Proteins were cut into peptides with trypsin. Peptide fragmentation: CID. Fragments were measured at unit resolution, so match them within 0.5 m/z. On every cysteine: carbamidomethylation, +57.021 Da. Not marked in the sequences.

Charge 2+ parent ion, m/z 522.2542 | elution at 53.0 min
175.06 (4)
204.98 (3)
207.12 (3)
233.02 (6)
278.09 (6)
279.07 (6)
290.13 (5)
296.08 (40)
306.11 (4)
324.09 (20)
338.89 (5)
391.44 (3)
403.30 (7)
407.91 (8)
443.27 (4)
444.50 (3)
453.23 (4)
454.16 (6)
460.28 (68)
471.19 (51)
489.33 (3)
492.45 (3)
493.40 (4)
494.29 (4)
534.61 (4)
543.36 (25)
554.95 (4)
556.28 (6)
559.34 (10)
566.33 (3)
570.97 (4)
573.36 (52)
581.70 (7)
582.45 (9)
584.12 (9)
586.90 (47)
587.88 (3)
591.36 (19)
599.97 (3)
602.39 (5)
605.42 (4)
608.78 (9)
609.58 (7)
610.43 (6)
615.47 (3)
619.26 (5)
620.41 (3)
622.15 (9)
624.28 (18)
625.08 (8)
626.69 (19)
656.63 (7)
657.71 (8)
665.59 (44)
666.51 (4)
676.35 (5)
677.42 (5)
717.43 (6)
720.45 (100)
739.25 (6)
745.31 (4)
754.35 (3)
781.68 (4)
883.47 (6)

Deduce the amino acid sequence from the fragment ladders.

Converting the precursor at m/z 522.2542 (2+) to neutral mass gives 1042.494 Da.

y fragments, read from the C-terminus, starting with one water and one proton (19.018):
y1 175.06: +156.04 = R
y2 290.13: +115.07 = D
y3 403.30: +113.17 = L/I
y4 460.28: +56.98 = G
y5 573.36: +113.08 = L/I
y6 720.45: +147.09 = F
y7 883.47: +163.02 = Y
Last y -> MH+ (whole peptide): 160.03 = C(+57.02)

From a start of one proton (1.007), the b ions read from the N-terminal end:
b2 324.09: +323.08 = a mass that would fit C(+57.02) + Y, or H + W
b3 471.19: +147.10 = F
b? 754.35: +283.16 = a mass that would fit P + W
Final b -> MH+ less water: 271.14 = a mass that would fit D + R

Record: peptide CYFLGIDR, matched; mass 1042.491 Da, calculated. These steps cannot tell L from I.

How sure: 99%
Identified fragments: y1 at 175.06 | y2 at 290.13 | a2 at 296.08 | b2-18 at 306.11 | b2 at 324.09 | y3 at 403.30 | b3-18 at 453.23 | y4 at 460.28 | b3 at 471.19 | b4-18 at 566.33 | y5 at 573.36 | b5-17 at 624.28 | b5-17 13C at 625.08 | y6 at 720.45 | b6 at 754.35 | y7 at 883.47